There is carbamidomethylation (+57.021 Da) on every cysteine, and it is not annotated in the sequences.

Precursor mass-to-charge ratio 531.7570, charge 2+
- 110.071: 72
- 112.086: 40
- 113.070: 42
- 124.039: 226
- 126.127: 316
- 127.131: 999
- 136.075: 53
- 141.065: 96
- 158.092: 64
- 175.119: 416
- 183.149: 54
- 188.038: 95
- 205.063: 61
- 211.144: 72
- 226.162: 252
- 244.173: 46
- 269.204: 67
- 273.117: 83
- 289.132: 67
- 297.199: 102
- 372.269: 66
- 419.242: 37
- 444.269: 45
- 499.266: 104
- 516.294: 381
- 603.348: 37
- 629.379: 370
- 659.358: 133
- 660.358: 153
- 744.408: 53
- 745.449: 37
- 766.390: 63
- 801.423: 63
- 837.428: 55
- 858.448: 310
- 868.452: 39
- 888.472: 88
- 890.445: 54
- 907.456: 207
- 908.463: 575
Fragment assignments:
- y1, 175.119
- y3, 419.242
- y4, 516.294
- y5, 629.379
- y6, 744.408
- y7, 801.423
- y8, 858.448
- b2, 205.063
- y1-NH3, 158.092
- y2-NH3, 289.132
- y4-NH3, 499.266
- b2-CH4SO, 141.065
- R-NH3 immonium, 112.086
Assignment: GM(ox)GGDLPLMR (0.99)
PTMs: oxidation on M2
Chemical formula: C43H75N13O14S2
Calculated mass: 1061.4998 Da
Mass error: -0.3 ppm
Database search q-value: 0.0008
Source protein: Amidohydrolase family protein (KCV87_20860, A0AA45L359)
Location: 74-83
Neutral mass: 1061.499 Da
Order not shown by the fragments: G1-M2, L8-M9

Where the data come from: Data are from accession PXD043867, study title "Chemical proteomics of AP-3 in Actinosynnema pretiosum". The biological source of the sample is Actinosynnema pretiosum. The study asks which proteins of the ansamitocin P-3 (AP-3) producer Actinosynnema pretiosum bind its own product. Cell lysates were photo-crosslinked with an AP-3-derived diazirine-alkyne probe (QG-YNE) or a control probe lacking AP-3 (dead-YNE), enriched on streptavidin, and compared by TMT 2-plex in three assays with different UV exposure times. Mycelial lysate incubated with probe, UV 365 nm crosslinking, click to biotin-azide, streptavidin enrichment, on-bead trypsin digestion, TMT 126 (dead-YNE) / 127 (QG-YNE) labelling; nanoLC PepMap C18, Orbitrap Fusion Lumos. Proteins were digested with trypsin. The measurements used Orbitrap Fusion Lumos as the mass spectrometer and HCD for fragmentation.